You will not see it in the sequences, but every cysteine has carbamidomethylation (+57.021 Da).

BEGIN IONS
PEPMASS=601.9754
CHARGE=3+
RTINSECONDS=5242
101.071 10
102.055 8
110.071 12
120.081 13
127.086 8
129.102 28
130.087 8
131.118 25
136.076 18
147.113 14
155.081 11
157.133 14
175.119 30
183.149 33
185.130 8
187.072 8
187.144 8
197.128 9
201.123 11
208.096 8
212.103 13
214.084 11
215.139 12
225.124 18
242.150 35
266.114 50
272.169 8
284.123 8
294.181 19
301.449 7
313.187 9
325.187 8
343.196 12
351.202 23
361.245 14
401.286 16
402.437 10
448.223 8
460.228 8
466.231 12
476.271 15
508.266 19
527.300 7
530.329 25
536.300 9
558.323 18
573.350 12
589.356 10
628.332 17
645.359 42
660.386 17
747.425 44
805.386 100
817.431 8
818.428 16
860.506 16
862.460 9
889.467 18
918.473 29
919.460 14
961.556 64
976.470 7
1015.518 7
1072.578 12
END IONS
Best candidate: VKGDLDVTGPNLEGDFK, probability 90%
Elemental formula: C79H126N20O28
Precursor mass error: -0.4 ppm
Backbone bonds with an ion: 6 of 16
Observed mass: 1802.904 Da
Order not shown by the fragments: V1-D6, V7-T8, P10-E13, G14-D15
What each peak is:
- 102.055: immonium E
- 120.081: immonium F
- 129.102: y1-H2O
- 130.087: y1-NH3
- 147.113: y1
- 294.181: y2
- 448.223: y4-H2O
- 460.228: y8++
- 466.231: y4
- 628.332: b6
- 805.386: y7-NH3
- 919.460: y8
- 976.470: y9
Probably mixed in: EGPLCDELIR [z=2] - y1 175.119, b2 187.072, b3 284.123, y3 401.286, y4 530.329, y5 645.359, y7 918.473, y8 1015.518

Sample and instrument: The sample analysed here came from Sus scrofa domesticus. Cleaved with trypsin. Instrument used: Q Exactive HF. Fragmentation used: HCD.